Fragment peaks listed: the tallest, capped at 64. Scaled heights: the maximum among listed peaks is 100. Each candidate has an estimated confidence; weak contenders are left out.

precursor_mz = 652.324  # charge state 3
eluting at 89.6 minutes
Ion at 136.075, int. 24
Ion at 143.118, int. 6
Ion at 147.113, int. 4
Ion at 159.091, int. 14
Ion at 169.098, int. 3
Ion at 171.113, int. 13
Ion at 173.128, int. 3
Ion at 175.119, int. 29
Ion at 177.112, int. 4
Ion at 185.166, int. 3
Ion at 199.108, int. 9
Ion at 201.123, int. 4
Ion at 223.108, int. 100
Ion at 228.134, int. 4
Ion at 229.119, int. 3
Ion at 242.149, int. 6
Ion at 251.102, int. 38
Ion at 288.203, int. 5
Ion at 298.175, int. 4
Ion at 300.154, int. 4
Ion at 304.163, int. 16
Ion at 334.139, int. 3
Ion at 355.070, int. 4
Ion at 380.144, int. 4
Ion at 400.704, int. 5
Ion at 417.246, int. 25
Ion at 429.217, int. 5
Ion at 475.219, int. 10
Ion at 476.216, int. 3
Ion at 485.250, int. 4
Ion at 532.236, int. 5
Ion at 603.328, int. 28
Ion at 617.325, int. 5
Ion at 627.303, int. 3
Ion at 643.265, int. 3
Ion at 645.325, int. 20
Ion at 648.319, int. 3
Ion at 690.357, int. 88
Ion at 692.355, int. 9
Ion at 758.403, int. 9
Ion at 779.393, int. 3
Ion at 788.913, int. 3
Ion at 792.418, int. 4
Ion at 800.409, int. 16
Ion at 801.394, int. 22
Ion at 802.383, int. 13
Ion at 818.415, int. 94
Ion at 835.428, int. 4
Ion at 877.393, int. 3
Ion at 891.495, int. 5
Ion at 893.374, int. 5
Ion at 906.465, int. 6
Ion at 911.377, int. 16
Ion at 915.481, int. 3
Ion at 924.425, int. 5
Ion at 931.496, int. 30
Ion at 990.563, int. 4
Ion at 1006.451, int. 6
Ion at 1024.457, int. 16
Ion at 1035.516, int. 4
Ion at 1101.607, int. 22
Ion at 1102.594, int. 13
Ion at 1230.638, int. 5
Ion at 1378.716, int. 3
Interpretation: SYEPTFEGLIQSWIER
Probability: 99%
Modified residues: none
Molecular formula: C90H131N21O28
Explained intensity: 81%
Bonds covered: 12 of 15
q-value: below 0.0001
Protein: Dipeptidyl peptidase 3 (100117644, A0A7M7H393)
Protein positions: 738-753
Protein's organism: Nasonia vitripennis
Order not fixed by the main ion series: S1-Y2, P4-F6
Annotated peaks: {"a2": 223.108, "y6": 818.415, "y5": 690.357, "b2": 251.102, "y7": 931.496, "y1": 175.119, "y4": 603.328, "y3": 417.246, "Imm-Y": 136.075, "y6-17": 801.394, "y9": 1101.607, "int. PTFEGL": 645.325, "y6-18": 800.409, "b8": 911.377, "y2": 304.163, "b9": 1024.457, "Imm-W": 159.091, "int. GL": 171.113, "int. EPTF": 475.219, "int. PT": 199.108, "int. GL-28": 143.118, "int. IQ": 242.149, "b9-18": 1006.451, "y10": 1230.638, "int. PTFEG": 532.236, "y6-18(2+)": 400.704, "b8-18": 893.374, "b3": 380.144, "int. EGL": 300.154, "int. FEG": 334.139}

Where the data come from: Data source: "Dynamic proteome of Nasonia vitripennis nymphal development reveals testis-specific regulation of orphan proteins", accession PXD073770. Derived from Nasonia vitripennis. Enzyme used for proteolysis: trypsin. Instrument of acquisition: Q Exactive HF.